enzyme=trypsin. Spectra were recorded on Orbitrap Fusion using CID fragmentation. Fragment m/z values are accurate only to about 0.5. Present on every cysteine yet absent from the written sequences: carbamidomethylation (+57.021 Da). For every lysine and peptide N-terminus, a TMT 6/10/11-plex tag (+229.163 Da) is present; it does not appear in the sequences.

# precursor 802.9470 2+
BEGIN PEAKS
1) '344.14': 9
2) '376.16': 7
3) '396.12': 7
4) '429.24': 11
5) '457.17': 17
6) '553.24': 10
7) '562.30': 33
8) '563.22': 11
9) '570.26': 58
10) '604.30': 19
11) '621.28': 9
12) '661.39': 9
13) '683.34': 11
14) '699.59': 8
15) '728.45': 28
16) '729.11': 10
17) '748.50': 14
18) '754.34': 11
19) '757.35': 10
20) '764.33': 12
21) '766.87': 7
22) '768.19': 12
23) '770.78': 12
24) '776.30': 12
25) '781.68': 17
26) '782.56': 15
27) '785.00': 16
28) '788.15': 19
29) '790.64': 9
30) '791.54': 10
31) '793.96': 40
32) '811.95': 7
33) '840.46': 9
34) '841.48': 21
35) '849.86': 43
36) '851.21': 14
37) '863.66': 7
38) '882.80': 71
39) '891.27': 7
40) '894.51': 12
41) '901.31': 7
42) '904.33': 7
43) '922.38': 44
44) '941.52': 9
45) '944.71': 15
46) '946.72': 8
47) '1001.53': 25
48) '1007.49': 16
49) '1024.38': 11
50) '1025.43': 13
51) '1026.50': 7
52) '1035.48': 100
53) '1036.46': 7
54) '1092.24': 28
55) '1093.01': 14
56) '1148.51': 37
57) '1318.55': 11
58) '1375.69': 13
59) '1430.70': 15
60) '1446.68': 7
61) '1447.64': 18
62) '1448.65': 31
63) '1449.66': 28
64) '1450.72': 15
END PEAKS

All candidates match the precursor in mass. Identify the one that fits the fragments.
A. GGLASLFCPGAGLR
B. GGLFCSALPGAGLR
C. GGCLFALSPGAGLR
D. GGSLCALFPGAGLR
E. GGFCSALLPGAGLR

Choice B, GGLFCSALPGAGLR.

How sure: 0.99
Identified fragments: 1035.48 (b_8), 570.26 (y_6), 922.38 (b_7), 793.96 (prec-H2O++), 1148.51 (y_11), 1001.53 (y_10), 841.48 (y_9), 604.30 (b_4), 457.17 (b_3), 1007.49 (a_8), 1430.70 (b_13), 764.33 (b_5), 683.34 (y_7), 754.34 (y_8), 1318.55 (y_13), 429.24 (a_3), 553.24 (y_6-NH3), 344.14 (b_2), 1036.46 (b_8 isotope), 904.33 (b_7-H2O)